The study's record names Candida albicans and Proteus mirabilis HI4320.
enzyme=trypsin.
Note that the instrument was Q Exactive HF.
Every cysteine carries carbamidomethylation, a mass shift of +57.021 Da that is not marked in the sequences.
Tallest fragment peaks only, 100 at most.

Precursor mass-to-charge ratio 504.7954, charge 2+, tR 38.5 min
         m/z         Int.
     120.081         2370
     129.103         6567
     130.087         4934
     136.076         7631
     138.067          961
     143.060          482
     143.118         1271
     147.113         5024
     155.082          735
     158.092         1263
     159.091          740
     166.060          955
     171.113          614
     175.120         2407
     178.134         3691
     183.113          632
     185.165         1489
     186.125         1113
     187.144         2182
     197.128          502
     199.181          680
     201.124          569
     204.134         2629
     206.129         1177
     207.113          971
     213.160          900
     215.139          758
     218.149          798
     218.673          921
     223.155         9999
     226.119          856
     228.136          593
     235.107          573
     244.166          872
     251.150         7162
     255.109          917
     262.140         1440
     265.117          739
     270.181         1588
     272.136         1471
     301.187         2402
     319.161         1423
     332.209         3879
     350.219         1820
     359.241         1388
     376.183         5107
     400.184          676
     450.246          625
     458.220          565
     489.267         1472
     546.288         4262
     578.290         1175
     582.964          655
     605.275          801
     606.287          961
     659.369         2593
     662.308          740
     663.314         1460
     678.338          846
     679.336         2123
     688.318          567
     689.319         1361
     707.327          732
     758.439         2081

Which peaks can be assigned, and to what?
147.113 is y1 +K, 262.140 is y2 +D, 319.161 is y3 +G, 376.183 is y4 +G, 489.267 is y5 +L, 546.288 is y6 +G, 659.369 is y7 +I, 758.439 is y8 +V, 251.150 is b2 +HL, 350.219 is b3 +V, 129.103 is y1-18, 130.087 is y1-17, 332.209 is b3-18, 223.155 is a2, 143.118 is int. IG-28, 171.113 is int. IG, 185.165 is int. LV-28, 213.160 is int. LV, 228.136 is int. GLG, 270.181 is int. VIG

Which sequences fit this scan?
1) HLVIGLGGDK (99%)

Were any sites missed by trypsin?
Count: 0.

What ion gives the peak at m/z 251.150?
At m/z 251.150 the ion is b2, which denotes the first 2 residues (HL), charge 1+.

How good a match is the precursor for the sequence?
m/z (calc) = 504.7955; error = -0.1 ppm.

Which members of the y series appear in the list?
y1, y2, y3, y4, y5, y6, y7 and y8.